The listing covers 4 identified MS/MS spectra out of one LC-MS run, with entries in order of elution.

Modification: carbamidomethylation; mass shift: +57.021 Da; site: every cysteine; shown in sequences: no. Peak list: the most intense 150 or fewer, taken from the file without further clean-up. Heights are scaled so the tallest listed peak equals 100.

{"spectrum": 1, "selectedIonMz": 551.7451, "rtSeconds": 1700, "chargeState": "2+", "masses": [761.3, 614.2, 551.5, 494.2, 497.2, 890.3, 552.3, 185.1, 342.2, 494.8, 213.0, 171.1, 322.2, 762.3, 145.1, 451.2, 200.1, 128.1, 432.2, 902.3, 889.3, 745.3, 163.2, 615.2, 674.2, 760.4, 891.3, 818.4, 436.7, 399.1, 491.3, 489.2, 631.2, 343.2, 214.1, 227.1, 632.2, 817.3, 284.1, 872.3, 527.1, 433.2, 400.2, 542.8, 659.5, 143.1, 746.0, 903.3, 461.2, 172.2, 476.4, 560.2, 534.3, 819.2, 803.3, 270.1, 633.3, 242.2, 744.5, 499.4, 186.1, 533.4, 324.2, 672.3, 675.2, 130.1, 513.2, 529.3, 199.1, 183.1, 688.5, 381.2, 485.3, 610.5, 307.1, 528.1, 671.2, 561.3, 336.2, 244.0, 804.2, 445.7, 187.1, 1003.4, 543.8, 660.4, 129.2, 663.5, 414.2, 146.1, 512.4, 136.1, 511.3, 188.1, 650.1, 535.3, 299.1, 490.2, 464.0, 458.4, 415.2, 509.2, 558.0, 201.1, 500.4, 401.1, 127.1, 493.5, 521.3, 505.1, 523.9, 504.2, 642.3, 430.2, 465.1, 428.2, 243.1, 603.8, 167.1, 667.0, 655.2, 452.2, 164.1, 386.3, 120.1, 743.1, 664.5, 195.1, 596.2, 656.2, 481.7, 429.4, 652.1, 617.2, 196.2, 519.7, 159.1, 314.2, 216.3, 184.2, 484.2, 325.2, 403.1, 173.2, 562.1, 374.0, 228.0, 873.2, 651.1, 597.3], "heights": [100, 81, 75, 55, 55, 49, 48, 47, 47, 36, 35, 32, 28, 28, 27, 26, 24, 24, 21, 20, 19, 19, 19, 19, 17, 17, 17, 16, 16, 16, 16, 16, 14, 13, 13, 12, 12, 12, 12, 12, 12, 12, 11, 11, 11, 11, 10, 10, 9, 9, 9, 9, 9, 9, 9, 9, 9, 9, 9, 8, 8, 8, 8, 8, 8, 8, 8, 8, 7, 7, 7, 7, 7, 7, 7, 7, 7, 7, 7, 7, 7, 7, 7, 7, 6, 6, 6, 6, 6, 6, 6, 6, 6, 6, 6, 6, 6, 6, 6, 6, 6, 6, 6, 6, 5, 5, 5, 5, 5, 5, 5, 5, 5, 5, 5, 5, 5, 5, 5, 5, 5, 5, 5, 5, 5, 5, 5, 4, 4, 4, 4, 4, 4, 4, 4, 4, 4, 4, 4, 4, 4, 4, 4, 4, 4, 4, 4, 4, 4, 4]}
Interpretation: DPEFYEHR(+10.01)
ID confidence: high, 99%
Explained peaks:
m/z 761.3: y(5)
m/z 614.2: y(4)
m/z 494.2: y(7)(2+)
m/z 890.3: y(6)
m/z 185.1: y(1) or a(2)
m/z 342.2: b(3)
m/z 213.0: b(2)
m/z 322.2: y(2)
m/z 762.3: y(5) M+1
m/z 451.2: y(3)
m/z 615.2: y(4) M+1
m/z 891.3: y(6) M+1
m/z 489.2: b(4)
m/z 542.8: prec-18(2+)
m/z 461.2: a(4)
m/z 136.1: immonium Y
m/z 490.2: b(4) M+1
m/z 167.1: y(1)-18
m/z 452.2: y(3) M+1
m/z 120.1: immonium F
m/z 195.1: b(2)-18
m/z 596.2: y(4)-18
m/z 314.2: a(3)

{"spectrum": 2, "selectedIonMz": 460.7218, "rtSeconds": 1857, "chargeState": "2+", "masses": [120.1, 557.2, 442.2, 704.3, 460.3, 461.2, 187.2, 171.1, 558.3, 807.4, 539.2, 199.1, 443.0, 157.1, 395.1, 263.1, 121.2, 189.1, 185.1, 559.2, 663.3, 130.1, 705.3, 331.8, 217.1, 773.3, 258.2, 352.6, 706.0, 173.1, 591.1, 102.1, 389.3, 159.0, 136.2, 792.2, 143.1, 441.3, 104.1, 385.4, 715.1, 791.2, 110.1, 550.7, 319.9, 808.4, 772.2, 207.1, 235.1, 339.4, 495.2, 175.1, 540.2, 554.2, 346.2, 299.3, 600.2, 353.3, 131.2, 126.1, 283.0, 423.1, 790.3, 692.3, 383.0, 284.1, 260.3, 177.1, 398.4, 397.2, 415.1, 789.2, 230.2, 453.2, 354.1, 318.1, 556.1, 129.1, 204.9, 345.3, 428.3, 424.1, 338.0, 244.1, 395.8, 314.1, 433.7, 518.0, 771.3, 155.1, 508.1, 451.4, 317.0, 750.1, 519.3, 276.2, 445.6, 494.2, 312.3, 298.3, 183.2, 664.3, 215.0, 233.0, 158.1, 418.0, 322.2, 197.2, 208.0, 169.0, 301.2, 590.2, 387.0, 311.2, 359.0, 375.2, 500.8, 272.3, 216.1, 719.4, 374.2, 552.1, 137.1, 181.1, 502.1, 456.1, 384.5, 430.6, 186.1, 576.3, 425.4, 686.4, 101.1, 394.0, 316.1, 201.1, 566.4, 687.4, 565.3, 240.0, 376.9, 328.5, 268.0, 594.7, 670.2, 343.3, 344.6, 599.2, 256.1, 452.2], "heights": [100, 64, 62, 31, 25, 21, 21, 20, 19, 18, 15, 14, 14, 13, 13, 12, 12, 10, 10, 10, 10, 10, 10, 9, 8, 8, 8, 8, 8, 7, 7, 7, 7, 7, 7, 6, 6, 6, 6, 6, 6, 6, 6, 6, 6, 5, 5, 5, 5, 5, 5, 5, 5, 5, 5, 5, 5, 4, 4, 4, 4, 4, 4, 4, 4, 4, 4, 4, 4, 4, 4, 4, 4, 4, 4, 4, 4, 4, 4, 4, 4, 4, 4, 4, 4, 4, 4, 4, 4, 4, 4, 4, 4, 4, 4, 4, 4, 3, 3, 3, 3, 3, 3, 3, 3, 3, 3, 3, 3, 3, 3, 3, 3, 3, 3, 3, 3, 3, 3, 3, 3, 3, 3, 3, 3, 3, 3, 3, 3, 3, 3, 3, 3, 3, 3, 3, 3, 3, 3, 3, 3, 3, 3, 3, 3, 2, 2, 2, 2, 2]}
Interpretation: ESFDGSIR(+10.01)
ID confidence: high, 99%
Explained peaks:
m/z 120.1: immonium F
m/z 557.2: y(5)
m/z 442.2: y(4)
m/z 704.3: y(6)
m/z 558.3: y(5) M+1
m/z 539.2: y(5)-18
m/z 199.1: b(2)-18
m/z 443.0: y(4) M+1
m/z 189.1: a(2)
m/z 185.1: y(1)
m/z 705.3: y(6) M+1
m/z 217.1: b(2)
m/z 773.3: y(7)-18

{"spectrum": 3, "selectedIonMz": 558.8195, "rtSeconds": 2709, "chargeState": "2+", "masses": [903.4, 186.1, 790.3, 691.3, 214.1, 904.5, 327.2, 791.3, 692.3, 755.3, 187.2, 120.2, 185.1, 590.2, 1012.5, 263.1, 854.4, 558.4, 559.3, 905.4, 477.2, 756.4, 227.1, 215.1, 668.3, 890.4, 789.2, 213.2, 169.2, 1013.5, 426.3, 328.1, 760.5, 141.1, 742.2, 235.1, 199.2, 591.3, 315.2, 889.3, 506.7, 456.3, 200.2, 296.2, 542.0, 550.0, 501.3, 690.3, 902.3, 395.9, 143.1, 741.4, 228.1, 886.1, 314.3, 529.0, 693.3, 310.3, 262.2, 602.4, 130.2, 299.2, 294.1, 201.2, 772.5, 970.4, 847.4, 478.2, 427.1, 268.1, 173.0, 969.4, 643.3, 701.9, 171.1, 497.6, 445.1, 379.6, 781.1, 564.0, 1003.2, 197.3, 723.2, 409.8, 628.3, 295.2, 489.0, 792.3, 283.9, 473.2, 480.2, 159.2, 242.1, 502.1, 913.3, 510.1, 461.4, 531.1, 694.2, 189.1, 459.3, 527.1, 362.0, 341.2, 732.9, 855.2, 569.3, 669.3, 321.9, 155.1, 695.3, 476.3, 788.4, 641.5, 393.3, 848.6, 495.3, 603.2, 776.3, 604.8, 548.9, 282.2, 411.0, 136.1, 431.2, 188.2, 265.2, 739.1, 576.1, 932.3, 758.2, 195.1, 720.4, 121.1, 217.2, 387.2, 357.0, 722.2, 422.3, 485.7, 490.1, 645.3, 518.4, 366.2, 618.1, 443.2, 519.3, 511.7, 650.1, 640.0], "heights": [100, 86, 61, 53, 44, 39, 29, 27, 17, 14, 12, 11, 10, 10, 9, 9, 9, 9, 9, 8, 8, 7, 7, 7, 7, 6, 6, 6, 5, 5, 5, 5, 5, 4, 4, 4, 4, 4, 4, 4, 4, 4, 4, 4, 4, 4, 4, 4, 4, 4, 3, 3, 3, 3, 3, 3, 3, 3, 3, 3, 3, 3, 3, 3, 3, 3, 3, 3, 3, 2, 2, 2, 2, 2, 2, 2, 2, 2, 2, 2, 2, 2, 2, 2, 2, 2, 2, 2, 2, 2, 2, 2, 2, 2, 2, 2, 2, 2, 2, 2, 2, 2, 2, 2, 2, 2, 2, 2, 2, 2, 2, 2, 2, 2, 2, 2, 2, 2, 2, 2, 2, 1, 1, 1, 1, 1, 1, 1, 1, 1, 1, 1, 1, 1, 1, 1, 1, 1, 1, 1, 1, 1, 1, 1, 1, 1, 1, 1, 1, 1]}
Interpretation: NVLVTLYER(+10.01)
ID confidence: high, 99%
Explained peaks:
m/z 903.4: y(7)
m/z 186.1: a(2)
m/z 790.3: y(6)
m/z 691.3: y(5)
m/z 214.1: b(2)
m/z 904.5: y(7) M+1
m/z 327.2: b(3)
m/z 791.3: y(6) M+1
m/z 692.3: y(5) M+1
m/z 185.1: y(1)
m/z 590.2: y(4)
m/z 477.2: y(3)
m/z 426.3: b(4)
m/z 591.3: y(4) M+1
m/z 299.2: a(3)
m/z 478.2: y(3) M+1

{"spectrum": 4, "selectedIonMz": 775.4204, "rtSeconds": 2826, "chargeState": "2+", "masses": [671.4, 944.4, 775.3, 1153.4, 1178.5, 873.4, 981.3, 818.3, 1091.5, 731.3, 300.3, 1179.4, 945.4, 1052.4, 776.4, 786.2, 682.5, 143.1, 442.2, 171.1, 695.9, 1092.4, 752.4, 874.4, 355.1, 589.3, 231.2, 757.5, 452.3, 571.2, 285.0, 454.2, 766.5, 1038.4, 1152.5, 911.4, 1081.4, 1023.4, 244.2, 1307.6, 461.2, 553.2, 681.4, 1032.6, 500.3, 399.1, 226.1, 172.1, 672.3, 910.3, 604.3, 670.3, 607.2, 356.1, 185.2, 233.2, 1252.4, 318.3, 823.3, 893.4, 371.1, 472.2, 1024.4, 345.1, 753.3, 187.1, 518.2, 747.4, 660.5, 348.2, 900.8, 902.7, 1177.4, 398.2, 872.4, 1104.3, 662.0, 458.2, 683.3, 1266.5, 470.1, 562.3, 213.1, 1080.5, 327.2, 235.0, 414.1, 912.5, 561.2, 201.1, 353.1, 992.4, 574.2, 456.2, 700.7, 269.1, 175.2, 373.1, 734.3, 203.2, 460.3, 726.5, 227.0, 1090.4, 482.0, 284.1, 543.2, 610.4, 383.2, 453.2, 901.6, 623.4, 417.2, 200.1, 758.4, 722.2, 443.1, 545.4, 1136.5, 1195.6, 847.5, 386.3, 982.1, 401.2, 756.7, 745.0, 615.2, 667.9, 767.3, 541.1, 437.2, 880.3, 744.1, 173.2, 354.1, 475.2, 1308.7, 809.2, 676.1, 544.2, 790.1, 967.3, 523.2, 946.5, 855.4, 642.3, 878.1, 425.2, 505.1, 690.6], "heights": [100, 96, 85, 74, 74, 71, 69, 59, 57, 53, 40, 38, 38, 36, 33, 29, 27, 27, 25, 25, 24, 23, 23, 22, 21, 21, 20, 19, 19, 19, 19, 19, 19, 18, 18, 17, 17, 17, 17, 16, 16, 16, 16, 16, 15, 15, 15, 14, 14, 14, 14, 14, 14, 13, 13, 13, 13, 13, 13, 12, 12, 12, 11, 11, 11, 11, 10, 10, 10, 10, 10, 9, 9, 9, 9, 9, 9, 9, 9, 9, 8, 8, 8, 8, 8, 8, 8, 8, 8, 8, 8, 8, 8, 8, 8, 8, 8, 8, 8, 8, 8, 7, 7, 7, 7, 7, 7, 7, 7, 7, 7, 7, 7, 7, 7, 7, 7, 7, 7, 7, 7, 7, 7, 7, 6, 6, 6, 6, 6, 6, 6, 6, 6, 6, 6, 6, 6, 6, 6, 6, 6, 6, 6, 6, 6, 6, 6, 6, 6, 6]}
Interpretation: GNLLELSAAASAPAEK(+8.01)
ID confidence: fairly high, 90%
Explained peaks:
m/z 752.4: y(8)
m/z 355.1: y(3)
m/z 452.3: y(4)
m/z 285.0: b(3)
m/z 766.5: prec-18(2+)
m/z 1152.5: y(12)
m/z 1023.4: y(11)
m/z 681.4: y(7)
m/z 910.3: y(10)
m/z 823.3: y(9)
m/z 1024.4: y(11) M+1
m/z 753.3: y(8) M+1
m/z 398.2: b(4)
m/z 1266.5: b(14)
m/z 1080.5: b(12)-18
m/z 284.1: y(2)
m/z 610.4: y(6)
m/z 453.2: y(4) M+1
m/z 623.4: b(6)-17
m/z 1195.6: b(13)
m/z 523.2: y(5)

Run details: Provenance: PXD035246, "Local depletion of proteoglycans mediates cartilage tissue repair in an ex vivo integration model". Species of origin: Sus scrofa domesticus. Porcine articular cartilage explants were injured (cut) or left uninjured and cultured to study how damaged cartilage surfaces integrate. Newly synthesized proteins were labelled by pulsed SILAC (heavy arginine and lysine for 7 days after a light pre-culture) and the integration tissue was analysed by proteomics. Experimental condition: material: articular cartilage explant; medium: SILAC DMEM with 10% dialyzed FBS, heavy arginine and lysine. The enzyme used for digestion was trypsin. Fragment spectra were generated by HCD and measured on Orbitrap Fusion Lumos. The fragment scans are low resolution (about ±0.5 m/z).